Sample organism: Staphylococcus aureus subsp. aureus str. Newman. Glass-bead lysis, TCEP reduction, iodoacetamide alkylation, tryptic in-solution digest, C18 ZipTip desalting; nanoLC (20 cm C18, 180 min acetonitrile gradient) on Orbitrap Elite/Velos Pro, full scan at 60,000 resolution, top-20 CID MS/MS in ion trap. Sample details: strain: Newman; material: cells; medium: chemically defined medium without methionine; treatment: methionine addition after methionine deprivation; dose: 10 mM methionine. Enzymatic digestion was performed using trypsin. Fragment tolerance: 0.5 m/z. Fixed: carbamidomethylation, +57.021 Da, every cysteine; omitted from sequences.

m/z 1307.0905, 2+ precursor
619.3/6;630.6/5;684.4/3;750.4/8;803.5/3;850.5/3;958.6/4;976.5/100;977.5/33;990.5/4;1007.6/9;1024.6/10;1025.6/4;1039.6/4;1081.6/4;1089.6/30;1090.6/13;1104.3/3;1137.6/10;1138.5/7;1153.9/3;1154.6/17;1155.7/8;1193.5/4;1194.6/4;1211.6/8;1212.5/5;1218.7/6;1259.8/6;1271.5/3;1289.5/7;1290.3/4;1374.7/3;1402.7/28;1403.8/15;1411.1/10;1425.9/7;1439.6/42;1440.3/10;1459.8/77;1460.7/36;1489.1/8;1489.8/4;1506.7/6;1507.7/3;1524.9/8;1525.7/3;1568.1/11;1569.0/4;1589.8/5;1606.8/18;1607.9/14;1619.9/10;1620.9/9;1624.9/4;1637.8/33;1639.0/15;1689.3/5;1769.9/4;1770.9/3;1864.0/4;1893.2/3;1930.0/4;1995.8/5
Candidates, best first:
- NVIIEDCYFGPSELPEMGSWNR [highly likely, 90%]
Modifications: only the fixed ones | Share of listed intensity explained: 76% | Backbone bonds with an ion: 10 of 21 | Protein: Rhamnogalacturonase A/B/Epimerase-like pectate lyase domain-containing protein (NWMN_1855, A0A0H3KHK9) | Position in protein: 191-212 | Residues whose order the peaks leave open: N1-D6, P11-S12, P15-E16, G18-R22
Ions assigned: 619.3 is y5, 750.4 is y6, 976.5 is y8, 1089.6 is y9, 1218.7 is y10, 1402.7 is y12, 1459.8 is y13, 1606.8 is y14, 1769.9 is y15, 1930.0 is y16, 684.4 is b6, 1007.6 is b8, 1154.6 is b9, 1211.6 is b10, 1524.9 is b13, 1637.8 is b14, 1864.0 is b16, 958.6 is y8-H2O, 1589.8 is y14-NH3, 990.5 is b8-NH3, 1137.6 is b9-NH3, 1193.5 is b10-H2O, 1194.6 is b10-NH3, 1506.7 is b13-H2O, 1619.9 is b14-H2O, 977.5 is y8 13C, 1090.6 is y9 13C, 1138.5 is b9-NH3 13C, 1155.7 is b9 13C, 1212.5 is b10 13C, 1403.8 is y12 13C, 1460.7 is y13 13C, 1525.7 is b13 13C, 1607.9 is y14 13C, 1620.9 is b14-H2O 13C, 1639.0 is b14 13C, 1770.9 is y15 13C